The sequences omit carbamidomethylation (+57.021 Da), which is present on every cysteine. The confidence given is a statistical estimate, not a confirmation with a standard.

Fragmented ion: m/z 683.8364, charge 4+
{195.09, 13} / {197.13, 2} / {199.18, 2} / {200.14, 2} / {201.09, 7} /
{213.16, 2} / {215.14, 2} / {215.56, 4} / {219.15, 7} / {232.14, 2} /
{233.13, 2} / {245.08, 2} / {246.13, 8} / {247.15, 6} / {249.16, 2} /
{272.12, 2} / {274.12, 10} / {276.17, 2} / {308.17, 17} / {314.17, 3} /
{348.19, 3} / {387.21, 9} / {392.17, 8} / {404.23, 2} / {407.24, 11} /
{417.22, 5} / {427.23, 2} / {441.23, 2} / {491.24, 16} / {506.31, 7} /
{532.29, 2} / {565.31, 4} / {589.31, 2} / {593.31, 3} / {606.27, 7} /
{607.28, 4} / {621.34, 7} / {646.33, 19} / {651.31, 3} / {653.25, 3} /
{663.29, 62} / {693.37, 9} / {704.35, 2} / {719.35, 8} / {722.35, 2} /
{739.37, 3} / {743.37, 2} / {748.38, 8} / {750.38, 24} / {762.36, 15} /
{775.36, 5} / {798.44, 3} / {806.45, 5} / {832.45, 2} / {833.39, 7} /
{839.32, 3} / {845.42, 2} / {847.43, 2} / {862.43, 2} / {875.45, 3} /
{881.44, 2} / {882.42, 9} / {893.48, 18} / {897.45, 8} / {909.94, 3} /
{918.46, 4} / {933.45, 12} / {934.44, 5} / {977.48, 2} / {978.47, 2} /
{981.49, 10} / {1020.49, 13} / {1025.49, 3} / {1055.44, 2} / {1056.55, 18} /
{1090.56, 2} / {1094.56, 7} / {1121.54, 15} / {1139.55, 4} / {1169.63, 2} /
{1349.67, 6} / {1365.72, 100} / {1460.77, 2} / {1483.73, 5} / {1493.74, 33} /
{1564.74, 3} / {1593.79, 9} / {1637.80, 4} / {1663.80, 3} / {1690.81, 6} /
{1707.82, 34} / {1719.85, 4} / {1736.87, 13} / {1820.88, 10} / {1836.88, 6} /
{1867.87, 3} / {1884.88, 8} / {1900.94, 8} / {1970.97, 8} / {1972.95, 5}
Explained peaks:
b2 195.09
int IV 213.16
y2 232.14
int DE 245.08
y4++ 246.13
int VGD 272.12
b3 308.17
int VVD 314.17
y3 392.17
b4 407.24
int PGVY 417.22
y4 491.24
b5 506.31
y5 606.27
b6 621.34
y6 663.29
b7 750.38
y7 762.36
y8 833.39
y16-H2O++ 845.42
b8 897.45
y17-NH3++ 909.94
y17++ 918.46
b18-NH3++ 977.48
b9 1025.49
b21++ 1121.54
b10 1139.55
b13 1483.73
y15 1593.79
b15 1637.80
y16-NH3 1690.81
y16 1707.82
b16-NH3 1719.85
b16 1736.87
b18 1970.97
Putative peptide: GHIVVDEFQNTSRPGVYAVGDVCGR
Conf.: 99%
Other possibilities: none
Formula: C117H182N36O38S | Calculated monoisotopic mass: 2731.3136 Da | Intensity explained: 43% | Bond coverage: 19 of 24 | Protein: Glutathione reductase, mitochondrial isoform X1 (gsr, A0A8M2BHF6) | Location: 333-357 | Protein's organism: Danio rerio | Observed mass: 2731.316 Da

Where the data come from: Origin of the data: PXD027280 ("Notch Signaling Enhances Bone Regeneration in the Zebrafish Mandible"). Sample organism: Danio rerio. Experimental condition: material: regenerating mandible tissue. Protease: trypsin. The measurements were made on Q Exactive HF. The software merged each recognised isotope cluster into one peak at charge 1.